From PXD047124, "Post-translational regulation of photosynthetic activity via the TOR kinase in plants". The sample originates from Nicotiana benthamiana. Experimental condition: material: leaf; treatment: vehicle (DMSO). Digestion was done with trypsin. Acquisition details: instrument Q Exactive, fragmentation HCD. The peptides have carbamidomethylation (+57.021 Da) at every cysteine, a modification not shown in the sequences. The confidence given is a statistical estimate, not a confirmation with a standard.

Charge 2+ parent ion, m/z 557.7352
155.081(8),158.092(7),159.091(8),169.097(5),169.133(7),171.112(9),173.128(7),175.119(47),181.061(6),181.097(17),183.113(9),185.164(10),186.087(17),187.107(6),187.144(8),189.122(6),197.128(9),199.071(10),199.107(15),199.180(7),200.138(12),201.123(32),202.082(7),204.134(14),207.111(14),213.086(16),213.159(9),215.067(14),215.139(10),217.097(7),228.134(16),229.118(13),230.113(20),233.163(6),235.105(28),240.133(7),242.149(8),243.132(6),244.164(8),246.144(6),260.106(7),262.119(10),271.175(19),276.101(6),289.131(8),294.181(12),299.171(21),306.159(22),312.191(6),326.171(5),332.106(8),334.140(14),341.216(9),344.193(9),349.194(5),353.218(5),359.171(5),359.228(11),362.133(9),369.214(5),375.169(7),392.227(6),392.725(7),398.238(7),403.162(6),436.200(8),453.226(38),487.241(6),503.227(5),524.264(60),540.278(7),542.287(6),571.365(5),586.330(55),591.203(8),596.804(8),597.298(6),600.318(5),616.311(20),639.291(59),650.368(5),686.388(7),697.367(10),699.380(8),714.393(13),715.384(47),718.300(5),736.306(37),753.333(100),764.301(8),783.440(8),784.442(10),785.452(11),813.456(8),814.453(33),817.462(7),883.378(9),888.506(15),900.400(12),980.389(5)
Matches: {"(ac)-GDFNDAFMR": 0.99}
Modifications: acetylation on the N-terminus | Elemental formula: C48H67N13O16S | Theoretical neutral mass: 1113.4549 Da | Precursor error: +0.8 ppm | Explained intensity: 33% | Cleavages seen: 7 of 8 | Measured neutral mass: 1113.456 Da | Residues the ladder does not order: G1-D2
Matched peaks: 158.092 (y1-NH3), 175.119 (y1), 215.067 (b2), 289.131 (y2-NH3), 306.159 (y2), 334.140 (a3), 362.133 (b3), 436.200 (y3-NH3), 453.226 (y3), 524.264 (y4), 591.203 (b5), 639.291 (y5), 736.306 (y6-NH3), 753.333 (y6), 883.378 (y7-NH3), 900.400 (y7)